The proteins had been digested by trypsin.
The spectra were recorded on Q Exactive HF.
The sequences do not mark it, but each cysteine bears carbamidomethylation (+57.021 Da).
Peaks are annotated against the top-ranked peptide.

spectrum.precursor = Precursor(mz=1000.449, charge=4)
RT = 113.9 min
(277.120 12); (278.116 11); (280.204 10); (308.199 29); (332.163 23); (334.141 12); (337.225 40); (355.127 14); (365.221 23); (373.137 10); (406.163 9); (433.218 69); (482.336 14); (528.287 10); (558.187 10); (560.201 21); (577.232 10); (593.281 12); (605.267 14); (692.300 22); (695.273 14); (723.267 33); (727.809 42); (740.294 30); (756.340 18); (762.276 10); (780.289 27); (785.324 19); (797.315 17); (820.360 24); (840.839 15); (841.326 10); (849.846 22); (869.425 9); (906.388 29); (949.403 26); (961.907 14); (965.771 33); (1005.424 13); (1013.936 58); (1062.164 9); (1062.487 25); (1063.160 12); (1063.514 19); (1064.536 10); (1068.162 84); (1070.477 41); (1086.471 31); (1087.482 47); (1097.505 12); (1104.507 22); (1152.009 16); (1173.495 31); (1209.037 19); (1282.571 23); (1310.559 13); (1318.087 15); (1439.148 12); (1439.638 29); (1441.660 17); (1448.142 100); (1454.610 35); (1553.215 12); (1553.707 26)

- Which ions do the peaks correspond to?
  * 433.218 = y4
* 605.267 = y6
* 692.300 = y7
* 820.360 = y8
* 949.403 = y9
* 1086.471 = y10
* 1173.495 = y11
* 1310.559 = y12
* 1454.610 = y14
* 727.809 = y14^2+
* 785.324 = y15^2+
* 849.846 = y16^2+
* 906.388 = y17^2+
* 1013.936 = y19^2+
* 1070.477 = y20^2+
* 1152.009 = y21^2+
* 1209.037 = y22^2+
* 1282.571 = y23^2+
* 1318.087 = y24^2+
* 1448.142 = y26^2+
* 965.771 = y26^3+
* 1553.215 = y28^2+
* 1068.162 = y29^3+
* 334.141 = b3
* 577.232 = b5
* 740.294 = b6
* 797.315 = b7
* 1104.507 = b10
* 840.839 = y16-18^2+
* 841.326 = y16-17^2+
* 961.907 = y18-17^2+
* 1005.424 = y19-17^2+
* 1439.148 = y26-18^2+
* 1439.638 = y26-17^2+
* 560.201 = b5-17
* 723.267 = b6-17
* 780.289 = b7-17
* 1087.482 = b10-17
* 277.120 = int(FE)
* 278.116 = int(NY)
* 308.199 = int(PPI)
* 332.163 = int(PYA)
* 355.127 = int(EEN-18)
* 365.221 = int(GPPI)
* 373.137 = int(EEN)
* 406.163 = int(FEE)
* 593.281 = int(PYAFN)
* 756.340 = int(PYAFNY)
* 1553.707 = y28^2+ isotope

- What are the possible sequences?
  GFEENYGPPIPYAFNYLSQLEDGSHSHEQSGDSNGR (99%)

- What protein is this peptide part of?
  Cuticular protein, putative (IscW_ISCW008453, B7PRE3, Ixodes scapularis), residues 8 to 43.

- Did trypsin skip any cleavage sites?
  Missed sites: 0.

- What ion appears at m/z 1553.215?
  The peak at m/z 1553.215 is assigned to y28^2+, which represents the last 28 residues (PIPYAFNYLSQLEDGSHSHEQSGDSNGR), charge 2+.

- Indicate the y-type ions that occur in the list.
  y4, y6, y7, y8, y9, y10, y11, y12, y14, y15, y16, y17, y19, y20, y21, y22, y23, y24, y26, y28 and y29.